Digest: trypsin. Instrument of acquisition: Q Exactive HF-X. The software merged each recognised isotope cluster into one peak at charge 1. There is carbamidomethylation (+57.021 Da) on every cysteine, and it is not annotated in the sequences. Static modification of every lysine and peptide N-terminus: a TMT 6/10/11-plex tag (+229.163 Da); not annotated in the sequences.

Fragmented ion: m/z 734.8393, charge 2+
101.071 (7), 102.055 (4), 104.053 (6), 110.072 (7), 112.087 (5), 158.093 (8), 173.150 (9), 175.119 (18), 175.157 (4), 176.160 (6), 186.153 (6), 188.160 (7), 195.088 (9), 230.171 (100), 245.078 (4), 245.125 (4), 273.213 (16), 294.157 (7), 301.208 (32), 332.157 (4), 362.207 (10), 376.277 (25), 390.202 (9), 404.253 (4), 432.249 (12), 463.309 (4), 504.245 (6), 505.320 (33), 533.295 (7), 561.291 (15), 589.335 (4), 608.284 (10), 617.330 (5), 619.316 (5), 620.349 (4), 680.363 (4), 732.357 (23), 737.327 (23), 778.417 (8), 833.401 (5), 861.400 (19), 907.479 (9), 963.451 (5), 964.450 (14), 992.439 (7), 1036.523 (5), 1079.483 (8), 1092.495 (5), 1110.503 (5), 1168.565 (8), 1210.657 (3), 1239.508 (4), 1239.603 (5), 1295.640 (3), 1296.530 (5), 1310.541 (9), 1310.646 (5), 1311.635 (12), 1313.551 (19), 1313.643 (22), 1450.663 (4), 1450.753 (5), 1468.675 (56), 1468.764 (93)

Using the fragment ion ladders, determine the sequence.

The precursor's neutral mass is 1467.664 Da, given m/z 734.8393 and charge 2+.

y series from the C-terminal end, starting value H2O + H+ (19.018):
y1 175.119: +156.101 = R
y(n) 608.284: +433.165 = residues not identified by this step
y(n) 737.327: +129.043 = E
y(n) 1079.483: +342.156 = residues not identified by this step
From the final y ion to the full peptide (MH+): 389.19 = C(+57.02) with the terminal +229.16

Reading from the N-terminal end, the b series starts at a proton (1.007):
b1 390.202: +389.195 = C(+57.02) with the terminal +229.16
b(n) 504.245: +114.043 = maybe N, or G + G
b(n) 617.330: +113.085 = L/I
b(n) 732.357: +115.027 = D
b(n) 861.400: +129.043 = E
b(n) 992.439: +131.039 = M

The complement of y 175.119 lies 302.12 from b 992.439: residues not identified by this step

That gives C(114.043 Da)LDEM(302.12 Da)R; these steps do not settle the rest. Mass does not tell L from I, so L stands for either.

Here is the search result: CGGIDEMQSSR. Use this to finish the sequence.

The gap of 114.043 is GG, calculated 114.043.
The gap of 302.12 is QSS, calculated 302.123.
Peptide mass: 1467.665 Da (calculated).

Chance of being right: 99%
Marked peaks:
ion	m/z
cleaved tag	230.171
precursor	1468.675
y6	737.327
b5	732.357
b6	861.400
y1	175.119
a7	964.450
a1	362.207
y5	608.284
b1	390.202
y1-NH3	158.093
y10	1079.483
Imm-Q	101.071
b7	992.439
b3	504.245
Imm-M	104.053
b4	617.330
Imm-R-NH3	112.087
a6	833.401
Imm-E	102.055
a4	589.335
y2-NH3	245.125
y3-NH3	332.157